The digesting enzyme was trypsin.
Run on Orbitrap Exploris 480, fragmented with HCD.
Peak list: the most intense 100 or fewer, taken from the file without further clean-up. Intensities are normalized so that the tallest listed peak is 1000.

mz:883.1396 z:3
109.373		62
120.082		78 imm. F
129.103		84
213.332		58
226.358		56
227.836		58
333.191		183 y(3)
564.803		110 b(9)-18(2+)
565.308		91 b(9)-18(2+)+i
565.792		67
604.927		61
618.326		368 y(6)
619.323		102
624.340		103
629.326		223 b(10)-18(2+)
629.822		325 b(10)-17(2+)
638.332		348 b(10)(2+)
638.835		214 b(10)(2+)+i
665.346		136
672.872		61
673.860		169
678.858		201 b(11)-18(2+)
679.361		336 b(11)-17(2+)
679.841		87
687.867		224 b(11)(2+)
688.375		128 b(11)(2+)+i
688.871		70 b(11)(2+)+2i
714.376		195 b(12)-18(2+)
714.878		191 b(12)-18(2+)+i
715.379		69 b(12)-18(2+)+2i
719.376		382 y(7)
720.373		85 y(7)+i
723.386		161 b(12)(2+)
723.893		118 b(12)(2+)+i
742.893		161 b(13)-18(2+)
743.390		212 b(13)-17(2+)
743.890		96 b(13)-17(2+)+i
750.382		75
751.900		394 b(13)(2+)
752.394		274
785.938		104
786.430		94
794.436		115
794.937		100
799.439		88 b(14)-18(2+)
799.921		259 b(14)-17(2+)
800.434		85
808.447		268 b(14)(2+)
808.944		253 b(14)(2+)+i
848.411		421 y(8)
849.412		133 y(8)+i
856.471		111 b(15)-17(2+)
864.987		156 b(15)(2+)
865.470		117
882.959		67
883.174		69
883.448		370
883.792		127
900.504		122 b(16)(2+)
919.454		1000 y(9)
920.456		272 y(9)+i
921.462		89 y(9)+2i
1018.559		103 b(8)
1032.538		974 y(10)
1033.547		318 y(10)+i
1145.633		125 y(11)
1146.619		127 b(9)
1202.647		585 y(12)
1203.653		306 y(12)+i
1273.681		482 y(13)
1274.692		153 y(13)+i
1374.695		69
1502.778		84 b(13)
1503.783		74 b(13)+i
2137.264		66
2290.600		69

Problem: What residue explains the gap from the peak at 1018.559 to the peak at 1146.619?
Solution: The distance between the peaks is 128.060, which fits the residue mass of glutamine (Q), 128.059.

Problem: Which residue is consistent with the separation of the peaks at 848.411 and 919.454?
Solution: Observed difference: 71.043. Matching residue: alanine (A). Residue mass: 71.037.

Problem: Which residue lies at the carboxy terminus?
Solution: R = arginine.

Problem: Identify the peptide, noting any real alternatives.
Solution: QFKRPDFVQEVAGILAETGIDASR, secure, 99%

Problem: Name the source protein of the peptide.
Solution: Diguanylate cyclase (C3Y92_14090, A0A4P6HQU7, Solidesulfovibrio carbinolicus), residues 404 to 427.

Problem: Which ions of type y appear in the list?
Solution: y3, y6, y7, y8, y9, y10, y11, y12 and y13.

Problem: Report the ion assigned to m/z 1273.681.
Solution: For m/z 1273.681, the assignment is y(13): the last 13 residues (AGILAETGIDASR), charge 1+.